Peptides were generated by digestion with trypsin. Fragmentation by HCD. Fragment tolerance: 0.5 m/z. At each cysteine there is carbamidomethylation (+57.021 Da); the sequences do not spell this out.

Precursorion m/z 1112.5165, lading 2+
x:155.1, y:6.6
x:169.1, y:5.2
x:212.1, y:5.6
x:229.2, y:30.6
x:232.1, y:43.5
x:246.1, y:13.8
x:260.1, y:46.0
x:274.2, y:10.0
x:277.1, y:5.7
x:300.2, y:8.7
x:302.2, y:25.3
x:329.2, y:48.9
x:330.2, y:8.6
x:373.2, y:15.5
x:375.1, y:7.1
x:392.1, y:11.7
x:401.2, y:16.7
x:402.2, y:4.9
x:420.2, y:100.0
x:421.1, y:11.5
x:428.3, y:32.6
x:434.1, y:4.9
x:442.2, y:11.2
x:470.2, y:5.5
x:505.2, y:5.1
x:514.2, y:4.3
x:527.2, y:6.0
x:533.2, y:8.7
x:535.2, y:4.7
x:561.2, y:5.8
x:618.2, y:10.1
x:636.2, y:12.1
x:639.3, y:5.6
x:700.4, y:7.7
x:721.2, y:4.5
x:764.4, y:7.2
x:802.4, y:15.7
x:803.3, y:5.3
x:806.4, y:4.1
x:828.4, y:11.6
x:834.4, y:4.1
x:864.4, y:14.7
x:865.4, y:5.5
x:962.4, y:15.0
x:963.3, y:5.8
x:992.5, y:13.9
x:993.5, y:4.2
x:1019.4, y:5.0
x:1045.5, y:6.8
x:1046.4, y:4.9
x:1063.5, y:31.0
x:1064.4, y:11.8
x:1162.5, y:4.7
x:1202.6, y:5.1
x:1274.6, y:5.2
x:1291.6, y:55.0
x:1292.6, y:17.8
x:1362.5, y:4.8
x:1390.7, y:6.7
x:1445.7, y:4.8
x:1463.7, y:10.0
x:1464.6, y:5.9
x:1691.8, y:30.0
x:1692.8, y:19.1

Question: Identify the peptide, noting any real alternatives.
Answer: CVCLPGFVPSDKPNYCTPL (prob. 99%)

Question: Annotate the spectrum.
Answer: 229.2: y2; 232.1: a2; 260.1: b2; 330.2: y3; 392.1: a3; 420.2: b3; 421.1: b3 iso1; 505.2: a4; 533.2: b4; 636.2: y5-NH3; 806.4: a7; 834.4: b7; 864.4: y7; 865.4: y7 iso1; 992.5: y8; 993.5: y8 iso1; 1274.6: y11-NH3; 1291.6: y11; 1292.6: y11 iso1; 1390.7: y12; 1691.8: y15; 1692.8: y15 iso1

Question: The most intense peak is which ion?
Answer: It is b3 at m/z 420.2: the first 3 residues (CVC), charge 1+.

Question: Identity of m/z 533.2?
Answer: It is b4 at m/z 533.2: the first 4 residues (CVCL), charge 1+.